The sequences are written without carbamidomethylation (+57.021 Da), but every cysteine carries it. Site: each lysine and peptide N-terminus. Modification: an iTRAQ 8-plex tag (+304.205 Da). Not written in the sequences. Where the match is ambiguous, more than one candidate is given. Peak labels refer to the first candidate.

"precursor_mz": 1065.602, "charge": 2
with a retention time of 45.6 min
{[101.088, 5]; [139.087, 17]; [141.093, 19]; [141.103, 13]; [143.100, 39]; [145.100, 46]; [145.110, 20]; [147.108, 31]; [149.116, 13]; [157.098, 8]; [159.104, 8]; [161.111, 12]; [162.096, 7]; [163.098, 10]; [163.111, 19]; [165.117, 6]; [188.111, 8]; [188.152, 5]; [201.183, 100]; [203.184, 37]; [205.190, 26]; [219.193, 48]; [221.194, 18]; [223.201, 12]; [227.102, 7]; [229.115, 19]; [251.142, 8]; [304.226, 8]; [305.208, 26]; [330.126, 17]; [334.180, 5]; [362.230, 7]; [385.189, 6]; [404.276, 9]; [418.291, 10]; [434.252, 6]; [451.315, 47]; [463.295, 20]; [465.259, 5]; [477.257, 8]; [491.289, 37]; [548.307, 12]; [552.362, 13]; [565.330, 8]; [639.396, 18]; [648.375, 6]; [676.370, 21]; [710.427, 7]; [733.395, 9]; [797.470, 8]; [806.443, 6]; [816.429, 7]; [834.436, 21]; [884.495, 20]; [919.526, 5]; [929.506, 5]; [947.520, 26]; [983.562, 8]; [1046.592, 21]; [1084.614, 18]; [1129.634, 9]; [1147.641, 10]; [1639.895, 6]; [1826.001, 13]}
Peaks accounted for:
mz,ion
451.315,y1
463.295,a1
491.289,b1
548.307,b2
552.362,y2
639.396,y3
648.375,a3
676.370,b3
710.427,y4
733.395,b4
797.470,y5
806.443,a5
816.429,b5-H2O
834.436,b5
884.495,y6
919.526,a6
929.506,b6-H2O
947.520,b6
983.562,y7
1046.592,b7
1084.614,y8
1129.634,b8-H2O
1147.641,b8
1639.895,y14
Proposed sequence: WGQGTLVTVSSASTK
Confidence in the match: 99%
Molecular formula: C80[13C]14H156N24[15N]2O29 | Calculated monoisotopic mass: 2129.1942 Da | Intensity explained: 34% | Bond coverage: 14 of 14 | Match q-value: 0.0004 | Protein: Immunoglobulin gamma-1 heavy chain (P0DOX5) | Species: Homo sapiens | Peptide ends: one end was not made by the enzyme

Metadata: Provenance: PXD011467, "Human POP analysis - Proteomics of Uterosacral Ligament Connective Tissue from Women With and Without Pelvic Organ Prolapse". organism=Homo sapiens. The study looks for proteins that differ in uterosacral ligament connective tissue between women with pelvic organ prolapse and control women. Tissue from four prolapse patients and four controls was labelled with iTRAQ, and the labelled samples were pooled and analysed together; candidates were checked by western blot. Sample conditions: material: uterosacral ligament connective tissue. The digest was prepared with trypsin. MS used: Q Exactive.